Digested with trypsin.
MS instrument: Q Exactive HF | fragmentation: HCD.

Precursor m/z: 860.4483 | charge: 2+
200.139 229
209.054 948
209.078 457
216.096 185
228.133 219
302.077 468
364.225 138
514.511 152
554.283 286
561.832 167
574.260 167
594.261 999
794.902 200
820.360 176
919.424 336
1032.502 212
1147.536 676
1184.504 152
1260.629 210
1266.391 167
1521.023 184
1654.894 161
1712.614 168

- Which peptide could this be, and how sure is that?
  HEAQQPEVLDITNLI
Conf.: 99%

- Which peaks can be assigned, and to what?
  b5 = 594.261; b10 = 1147.536; b8 = 919.424; int. PEVLD = 554.283; b9 = 1032.502; b11 = 1260.629; b14^2+ = 794.902; b7 = 820.360

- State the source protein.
  Large ribosomal subunit protein uL13 (rplM, A0A3Q8C8K0, Liquorilactobacillus hordei), residues 133 to 147.

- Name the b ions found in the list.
  b5, b7, b8, b9, b10, b11 and b14.